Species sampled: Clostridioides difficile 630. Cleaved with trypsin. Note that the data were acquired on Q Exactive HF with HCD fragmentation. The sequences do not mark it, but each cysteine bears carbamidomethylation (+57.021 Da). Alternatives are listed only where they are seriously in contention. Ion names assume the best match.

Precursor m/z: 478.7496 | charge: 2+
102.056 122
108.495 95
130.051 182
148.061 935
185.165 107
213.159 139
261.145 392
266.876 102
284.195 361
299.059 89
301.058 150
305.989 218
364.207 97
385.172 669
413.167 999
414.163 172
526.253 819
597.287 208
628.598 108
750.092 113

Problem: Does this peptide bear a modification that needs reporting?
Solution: Yes. Present: cyclisation to pyroglutamate on the N-terminus.

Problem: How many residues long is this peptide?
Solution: Length: 9 residues.

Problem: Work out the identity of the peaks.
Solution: 102.056 is immonium E, 130.051 is y1-H2O+, 148.061 is y1+, 185.165 is internal-VL-CO, 213.159 is internal-VL, 261.145 is y2+, 284.195 is internal-VLA, 385.172 is a4+, 413.167 is b4+, 526.253 is b5+, 597.287 is b6+

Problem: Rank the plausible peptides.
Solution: (-17.03)-QSDVLAVIE
ID confidence: 0.99
Other candidates: none

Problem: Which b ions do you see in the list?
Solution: b4, b5 and b6.

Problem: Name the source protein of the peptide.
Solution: Co-chaperonin GroES (groES, Q18CT6), residues 86 to 94.